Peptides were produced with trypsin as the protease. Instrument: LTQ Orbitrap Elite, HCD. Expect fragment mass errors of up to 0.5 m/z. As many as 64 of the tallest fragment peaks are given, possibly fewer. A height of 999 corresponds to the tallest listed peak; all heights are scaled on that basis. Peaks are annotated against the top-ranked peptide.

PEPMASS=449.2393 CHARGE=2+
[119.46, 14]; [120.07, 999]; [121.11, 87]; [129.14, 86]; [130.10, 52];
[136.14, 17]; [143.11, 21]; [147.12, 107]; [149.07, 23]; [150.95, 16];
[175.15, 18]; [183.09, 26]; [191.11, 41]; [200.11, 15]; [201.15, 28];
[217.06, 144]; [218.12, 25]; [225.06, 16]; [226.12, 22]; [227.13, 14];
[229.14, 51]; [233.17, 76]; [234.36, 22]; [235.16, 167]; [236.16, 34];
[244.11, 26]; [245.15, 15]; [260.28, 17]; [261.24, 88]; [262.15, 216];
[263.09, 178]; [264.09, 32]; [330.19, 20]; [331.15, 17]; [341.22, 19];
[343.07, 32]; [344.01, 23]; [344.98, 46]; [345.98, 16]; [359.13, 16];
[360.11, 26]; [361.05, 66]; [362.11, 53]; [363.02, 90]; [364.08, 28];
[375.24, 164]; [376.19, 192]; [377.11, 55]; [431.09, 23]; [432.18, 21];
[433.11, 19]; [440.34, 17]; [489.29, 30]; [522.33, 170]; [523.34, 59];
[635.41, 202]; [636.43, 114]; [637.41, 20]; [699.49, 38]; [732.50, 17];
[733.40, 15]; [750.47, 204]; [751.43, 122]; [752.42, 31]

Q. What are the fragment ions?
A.
- 147.12: y1 +K
- 262.15: y2 +D
- 375.24: y3 +L
- 522.33: y4 +F
- 635.41: y5 +L
- 750.47: y6 +D
- 263.09: b2 +FD
- 376.19: b3 +L
- 751.43: b6 +FLD
- 129.14: y1-H2O
- 244.11: y2-H2O
- 235.16: a2
- 377.11: b3 13C
- 752.42: b6 13C

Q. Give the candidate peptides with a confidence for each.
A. FDLFLDK
Estimated confidence: 99%
Other possibilities: -

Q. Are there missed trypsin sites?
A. No site was missed.